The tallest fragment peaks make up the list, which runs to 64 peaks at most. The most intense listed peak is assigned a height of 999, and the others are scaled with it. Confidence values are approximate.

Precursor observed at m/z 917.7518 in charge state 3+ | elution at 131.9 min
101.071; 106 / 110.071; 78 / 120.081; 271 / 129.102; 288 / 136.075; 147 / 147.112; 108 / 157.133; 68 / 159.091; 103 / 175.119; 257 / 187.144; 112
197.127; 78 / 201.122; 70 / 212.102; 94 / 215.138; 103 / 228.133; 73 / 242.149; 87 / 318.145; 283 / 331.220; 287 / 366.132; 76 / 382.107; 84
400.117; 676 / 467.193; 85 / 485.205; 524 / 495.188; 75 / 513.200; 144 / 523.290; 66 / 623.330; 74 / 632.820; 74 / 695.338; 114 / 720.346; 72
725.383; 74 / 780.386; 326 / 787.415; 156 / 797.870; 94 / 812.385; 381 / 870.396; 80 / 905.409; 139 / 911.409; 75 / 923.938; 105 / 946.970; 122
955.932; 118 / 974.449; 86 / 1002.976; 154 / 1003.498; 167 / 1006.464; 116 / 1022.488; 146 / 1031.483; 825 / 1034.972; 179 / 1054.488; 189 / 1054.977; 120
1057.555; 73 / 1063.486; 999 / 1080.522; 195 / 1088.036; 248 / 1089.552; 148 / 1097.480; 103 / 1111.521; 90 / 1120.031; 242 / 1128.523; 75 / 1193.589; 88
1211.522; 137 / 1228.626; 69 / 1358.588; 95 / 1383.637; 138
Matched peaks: 120.081 [immonium F] | 175.119 [y1] | 187.144 [internal TL-CO] | 197.127 [internal TL-H2O] | 215.138 [internal TL] | 228.133 [internal LGG] | 331.220 [y2] | 366.132 [internal C(+47.98)TL] | 382.107 [b3-H2O] | 400.117 [b3] | 485.205 [a4] | 495.188 [b4-H2O] | 513.200 [b4] | 623.330 [y10^2+] | 780.386 [y13-CH4SO^2+] | 812.385 [y13^2+] | 905.409 [y15^2+] | 923.938 [y16-CH4SO^2+] | 955.932 [y16^2+] | 1002.976 [y18-CH4SO^2+] | 1006.464 [y17^2+] | 1031.483 [y19-CH4SO^2+] | 1034.972 [y18^2+] | 1054.488 [y19-H2O^2+] | 1054.977 [y19-NH3^2+] | 1063.486 [y19^2+] | 1111.521 [y20-NH3^2+] | 1120.031 [y20^2+] | 1228.626 [y10-NH3]
Candidate: FC(+47.98)TLLGGTTADAM(+15.99)C(+57.02)PILEFEADRR (40%)

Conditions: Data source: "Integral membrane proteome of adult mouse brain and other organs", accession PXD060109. The biological material was derived from Mus musculus. Recorded for this sample: genotype: wild type; material: forebrain; extract: integral membrane fraction (carbonate-extracted); time: adult. Digestion of the proteins employed trypsin.